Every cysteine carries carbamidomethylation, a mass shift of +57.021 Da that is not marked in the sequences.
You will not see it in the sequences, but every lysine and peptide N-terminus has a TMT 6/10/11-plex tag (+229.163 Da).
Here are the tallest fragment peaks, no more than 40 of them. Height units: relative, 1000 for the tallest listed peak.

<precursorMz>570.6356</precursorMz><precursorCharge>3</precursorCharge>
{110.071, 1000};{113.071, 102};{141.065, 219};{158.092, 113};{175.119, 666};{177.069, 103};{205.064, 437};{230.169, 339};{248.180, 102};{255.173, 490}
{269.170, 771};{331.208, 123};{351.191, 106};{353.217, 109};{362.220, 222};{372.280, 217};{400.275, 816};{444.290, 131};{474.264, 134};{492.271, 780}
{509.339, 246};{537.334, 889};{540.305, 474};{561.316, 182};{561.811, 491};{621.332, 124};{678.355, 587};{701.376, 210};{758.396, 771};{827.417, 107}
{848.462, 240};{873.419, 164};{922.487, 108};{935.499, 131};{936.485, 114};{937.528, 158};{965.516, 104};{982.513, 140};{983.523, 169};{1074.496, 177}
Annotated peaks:
imm H	110.071
y1-NH3	158.092
y1	175.119
intact tag	230.169
b3²⁺	269.170
y3	331.208
y6²⁺	351.191
b5-H2O²⁺	353.217
b5²⁺	362.220
a2	372.280
b2	400.275
y4	444.290
a3	509.339
b3	537.334
y6	701.376
y7	758.396
y8	873.419
y10	1074.496
Candidate peptides:
#1 GLHVSNN(deam)GPCLGVR (confidence 0.99)
Elemental formula: C69[13C]4H121N22[15N]O22S; Calculated mass: 1708.8882 Da; Precursor error: -1.9 ppm; Share of listed intensity explained: 56%; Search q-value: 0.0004; From protein: Long-chain-fatty-acid--CoA ligase (ACSL1, A0A8V0XMJ6); Species: Gallus gallus; Measured neutral mass: 1708.885 Da; Residues the ladder does not order: G1-L2, P9-C10, G12-V13

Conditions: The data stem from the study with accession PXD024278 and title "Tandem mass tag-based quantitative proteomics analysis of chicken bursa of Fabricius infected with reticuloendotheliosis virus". The sample originates from Gallus gallus. Sample details: strain: specific-pathogen-free chicken; material: bursa of Fabricius; fraction: 5. Proteins were digested with trypsin. Data were collected with HCD fragmentation on Q Exactive Plus.